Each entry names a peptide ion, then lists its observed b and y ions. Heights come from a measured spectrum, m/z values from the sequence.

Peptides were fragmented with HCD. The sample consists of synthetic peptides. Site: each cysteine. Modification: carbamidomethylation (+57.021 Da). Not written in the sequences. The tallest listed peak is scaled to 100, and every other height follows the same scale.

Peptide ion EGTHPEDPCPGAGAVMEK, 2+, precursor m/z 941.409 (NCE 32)
147.113	18 "y1"
276.155	36 "y2"
407.196	41 "y3"
425.178	75 "b4"
589.233	18 "b11(2+)"
624.751	20 "b12(2+)"
634.323	27 "y6"
653.262	30 "b13(2+)"
705.360	20 "y7"
766.300	68 "b7"
859.434	77 "y9"
1023.384	41 "b9"
1116.518	100 "y11"
1360.587	23 "y13"
1457.640	75 "y14"

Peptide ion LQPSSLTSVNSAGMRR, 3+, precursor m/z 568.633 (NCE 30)
175.119	2 "y1"
242.150	10 "b2"
539.775	3 "y10(2+)"
596.317	2 "y11(2+)"
639.833	6 "y12(2+)"
683.349	9 "y13(2+)"
731.875	100 "y14(2+)"

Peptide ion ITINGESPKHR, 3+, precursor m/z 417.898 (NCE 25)
175.119	8 "y1"
215.139	24 "b2"
269.166	1 "y4(2+)"
312.178	4 "y2"
312.682	3 "y5(2+)"
405.714	14 "y7(2+)"
462.736	56 "y8(2+)"
519.278	99 "y9(2+)"
537.326	6 "y4"
569.802	100 "y10(2+)"
624.358	8 "y5"
753.400	1 "y6"
810.422	9 "y7"
924.465	12 "y8"

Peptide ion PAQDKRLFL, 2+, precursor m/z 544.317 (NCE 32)
132.102	13 "y1"
169.097	51 "b2"
279.170	10 "y2"
297.156	19 "b3"
348.693	7 "b6(2+)"
405.235	7 "b7(2+)"
412.183	24 "b4"
460.272	17 "y7(2+)"
478.769	50 "b8(2+)"
495.790	97 "y8(2+)"
540.278	3 "b5"
548.355	16 "y4"
676.450	100 "y5"
696.379	6 "b6"
791.477	70 "y6"
809.463	5 "b7"
919.536	90 "y7"
956.531	6 "b8"
990.573	93 "y8"

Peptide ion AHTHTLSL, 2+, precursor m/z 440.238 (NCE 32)
110.071	27 "imm(H)"
132.102	59 "y1"
209.103	54 "b2"
219.134	100 "y2"
224.109	16 "b4(2+)"
274.632	63 "b5(2+)"
310.151	23 "b3"
331.174	13 "b6(2+)"
374.690	21 "b7(2+)"
447.210	48 "b4"
548.258	52 "b5"
570.325	5 "y5"
661.342	10 "b6"
671.372	6 "y6"
748.374	7 "b7"

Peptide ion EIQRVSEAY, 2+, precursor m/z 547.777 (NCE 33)
182.081	100 "y1"
243.134	4 "b2"
253.118	25 "y2"
357.201	1 "b6(2+)"
527.294	8 "b4"
626.362	5 "b5"
713.394	11 "b6"
724.362	10 "y6"
842.437	60 "b7"
852.421	33 "y7"
913.474	39 "b8"
965.505	2 "y8"

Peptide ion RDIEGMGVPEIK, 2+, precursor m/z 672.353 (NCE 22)
147.113	23 "y1"
260.197	75 "y2"
272.135	6 "b2"
429.711	6 "b8(2+)"
486.292	77 "y4"
514.262	14 "b4"
542.758	7 "b10(2+)"
599.300	8 "b11(2+)"
642.382	4 "y6"
759.345	7 "b7"
858.414	100 "b8"
1072.571	6 "y10"
1084.509	88 "b10"
1197.593	24 "b11"

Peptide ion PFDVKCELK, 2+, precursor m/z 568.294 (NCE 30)
147.113	31 "y1"
245.128	30 "b2"
260.197	29 "y2"
275.139	15 "y4(2+)"
360.155	46 "b3"
388.720	11 "y6(2+)"
438.700	5 "b7(2+)"
446.234	10 "y7(2+)"
459.224	14 "b4"
495.242	5 "b8(2+)"
519.768	45 "y8(2+)"
549.270	27 "y4"
587.319	5 "b5"
677.365	32 "y5"
747.349	3 "b6"
776.433	36 "y6"
876.392	17 "b7"
891.460	100 "y7"
989.476	15 "b8"
1038.529	54 "y8"

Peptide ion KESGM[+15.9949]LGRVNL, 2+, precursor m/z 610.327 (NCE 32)
132.102	2 "y1"
246.145	7 "y2"
258.145	18 "b2"
345.177	8 "b3"
345.213	1 "y3"
402.198	3 "b4"
438.224	8 "b8(2+)"
481.758	1 "y9(2+)"
487.758	5 "b9(2+)"
501.314	3 "y4"
544.779	19 "b10(2+)"
549.234	2 "b5"
558.336	36 "y5"
662.318	5 "b6"
671.420	31 "y6"
818.455	8 "y7"
875.477	24 "y8"
962.509	100 "y9"
974.509	2 "b9"
1091.551	58 "y10"

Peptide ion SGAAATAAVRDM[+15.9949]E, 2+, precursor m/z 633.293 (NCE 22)
145.061	5 "b2"
148.060	2 "y1"
216.098	33 "b3"
287.135	45 "b4"
295.096	6 "y2"
358.172	67 "b5"
410.123	13 "y3"
454.711	3 "y8(2+)"
459.220	30 "b6"
486.249	2 "b11(2+)"
490.229	3 "y9(2+)"
525.748	9 "y10(2+)"
530.257	25 "b7"
559.767	18 "b12(2+)"
561.266	7 "y11(2+)"
566.224	53 "y4"
601.294	52 "b8"
665.292	47 "y5"
700.362	18 "b9"
736.329	78 "y6"
807.367	74 "y7"
856.464	12 "b10"
908.414	100 "y8"
971.490	5 "b11"
979.451	48 "y9"
1050.488	12 "y10"

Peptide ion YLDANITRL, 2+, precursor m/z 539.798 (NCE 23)
132.102	3 "y1"
277.155	29 "b2"
288.203	3 "y2"
389.251	16 "y3"
392.182	10 "b3"
458.267	3 "y8(2+)"
463.219	3 "b4"
474.251	6 "b8(2+)"
502.335	6 "y4"
577.262	3 "b5"
616.378	17 "y5"
687.415	14 "y6"
690.346	2 "b6"
802.442	100 "y7"
915.526	10 "y8"

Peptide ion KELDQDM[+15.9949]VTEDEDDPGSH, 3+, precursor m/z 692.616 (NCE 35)
156.077	32 "y1"
199.095	1 "y4(2+)"
243.109	11 "y2"
258.145	2 "b2"
300.130	7 "y3"
365.174	4 "b6(2+)"
371.229	8 "b3"
397.183	100 "y4"
438.692	6 "b7(2+)"
486.256	8 "b4"
512.210	7 "y5"
538.750	7 "b9(2+)"
614.314	4 "b5"
627.237	7 "y6"
729.341	23 "b6"
756.279	6 "y7"
853.310	2 "y15(2+)"
871.306	12 "y8"
876.377	15 "b7"
975.445	7 "b8"
1000.349	5 "y9"
1076.493	1 "b9"
1101.397	6 "y10"

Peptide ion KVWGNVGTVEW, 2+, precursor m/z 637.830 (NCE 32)
205.097	100 "y1"
334.140	13 "y2"
585.314	7 "b5"
684.383	23 "b6"
741.404	11 "b7"
842.452	52 "b8"
941.520	48 "b9"
1070.563	53 "b10"

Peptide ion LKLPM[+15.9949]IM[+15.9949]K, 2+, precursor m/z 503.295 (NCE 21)
147.113	5 "y1"
242.186	58 "b2"
294.148	2 "y2"
355.270	32 "b3"
382.706	2 "y6(2+)"
430.243	1 "b7(2+)"
446.753	25 "y7(2+)"
651.320	91 "y5"
764.404	100 "y6"
859.478	3 "b7"
892.499	2 "y7"